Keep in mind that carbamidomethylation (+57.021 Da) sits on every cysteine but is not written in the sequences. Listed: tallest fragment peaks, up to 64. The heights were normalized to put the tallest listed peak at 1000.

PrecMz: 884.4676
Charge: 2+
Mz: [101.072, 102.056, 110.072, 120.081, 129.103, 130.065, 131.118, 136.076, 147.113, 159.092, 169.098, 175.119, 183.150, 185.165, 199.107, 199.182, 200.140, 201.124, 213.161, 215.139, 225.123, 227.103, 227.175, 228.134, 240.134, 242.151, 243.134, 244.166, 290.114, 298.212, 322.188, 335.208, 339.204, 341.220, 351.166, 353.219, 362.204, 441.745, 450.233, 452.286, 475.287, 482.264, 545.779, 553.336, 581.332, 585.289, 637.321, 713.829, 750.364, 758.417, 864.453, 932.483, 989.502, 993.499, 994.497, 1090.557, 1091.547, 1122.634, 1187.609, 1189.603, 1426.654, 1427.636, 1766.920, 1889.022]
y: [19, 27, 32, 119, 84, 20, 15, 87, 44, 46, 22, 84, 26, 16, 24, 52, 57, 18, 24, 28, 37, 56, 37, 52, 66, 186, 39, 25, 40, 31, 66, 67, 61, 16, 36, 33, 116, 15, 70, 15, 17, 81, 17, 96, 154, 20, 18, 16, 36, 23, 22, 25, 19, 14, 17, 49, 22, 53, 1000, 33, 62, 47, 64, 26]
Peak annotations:
175.12: y1 +R
637.32: y5
864.45: y7 +VQ
993.50: y8 +E
1090.56: y9 +P
545.78: y9^2
1187.61: y10 +P
240.13: b2 +[-17.0265]-QK
353.22: b3 +L
482.26: b4 +E
581.33: b5 +V
335.21: b3-H2O
758.42: b7-NH3
553.34: a5
199.11: int(PE-CO)
200.14: int(VQ-CO)
215.14: int(LE-CO)
225.12: int(LE-H2O)
227.10: int(PE)
228.13: int(VQ)
243.13: int(LE)
101.07: imm(Q)
102.06: imm(E)
120.08: imm(F)
994.50: y8+i
Candidate sequences: {"[-17.0265]-QKLEVPPEVQSVFER": 0.98}
Mass error: +0.2 ppm; Explained intensity: 57%; Backbone bonds with an ion: 9 of 14; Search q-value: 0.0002; Source protein: Dynein heavy chain, putative (Tb11.02.0760, Q386I6); Protein positions: 697-711; Species: Trypanosoma brucei; Neutral mass: 1766.921 Da; Stretches of unproven order: Q1-K2, V9-Q10, S11-E14

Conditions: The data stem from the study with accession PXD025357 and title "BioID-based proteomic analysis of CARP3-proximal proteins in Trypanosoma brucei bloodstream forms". The sample derives from Trypanosoma brucei. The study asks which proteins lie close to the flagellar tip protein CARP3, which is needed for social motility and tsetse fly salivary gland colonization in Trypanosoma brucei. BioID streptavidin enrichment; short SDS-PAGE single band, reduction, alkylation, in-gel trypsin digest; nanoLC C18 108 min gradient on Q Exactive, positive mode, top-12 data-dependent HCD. The peptides come from proteins digested with trypsin. MS instrument: Q Exactive. Processing: isotope clusters collapsed and converted to charge 1; other peaks left as measured.